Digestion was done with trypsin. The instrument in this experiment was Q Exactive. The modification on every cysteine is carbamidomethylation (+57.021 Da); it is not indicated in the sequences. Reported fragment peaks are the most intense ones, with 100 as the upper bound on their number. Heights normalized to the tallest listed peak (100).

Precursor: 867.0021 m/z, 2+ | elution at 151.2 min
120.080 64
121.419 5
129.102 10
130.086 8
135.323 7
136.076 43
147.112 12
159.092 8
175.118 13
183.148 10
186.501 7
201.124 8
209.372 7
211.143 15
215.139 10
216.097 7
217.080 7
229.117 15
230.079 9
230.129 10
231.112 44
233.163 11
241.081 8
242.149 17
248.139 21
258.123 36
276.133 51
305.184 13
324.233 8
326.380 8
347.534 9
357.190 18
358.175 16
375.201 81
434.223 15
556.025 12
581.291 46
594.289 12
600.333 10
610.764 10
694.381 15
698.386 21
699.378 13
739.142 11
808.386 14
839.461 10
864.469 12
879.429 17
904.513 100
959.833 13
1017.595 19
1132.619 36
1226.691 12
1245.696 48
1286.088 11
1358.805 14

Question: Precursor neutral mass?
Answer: 1731.990 Da. Working: subtract the proton mass 1.00728 from the m/z, then multiply by 2.

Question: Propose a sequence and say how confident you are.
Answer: QFVILDLPLLFETGK
Match confidence: 0.99

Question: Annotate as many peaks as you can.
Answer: 120.080 is Imm-F; 129.102 is y1-18; 130.086 is y1-17; 147.112 is y1; 183.148 is internal LP-28; 201.124 is internal LD-28; 211.143 is internal LP; 229.117 is internal LD; 248.139 is a2; 258.123 is b2-18; 276.133 is b2; 305.184 is y3; 357.190 is b3-18; 358.175 is b3-17; 375.201 is b3; 434.223 is y4; 581.291 is y5; 600.333 is internal PLLFE; 694.381 is y6; 698.386 is b6-18; 699.378 is b6-17; 904.513 is y8; 1017.595 is y9; 1132.619 is y10; 1245.696 is y11; 1358.805 is y12

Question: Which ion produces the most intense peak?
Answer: The ion at m/z 904.513 is y8, corresponding to the last 8 residues (PLLFETGK), charge 1+.

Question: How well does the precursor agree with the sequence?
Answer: Expected m/z 866.9978; deviation +4.9 ppm.

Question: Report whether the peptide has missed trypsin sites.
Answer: None present.

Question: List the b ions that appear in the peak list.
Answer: b2 and b3.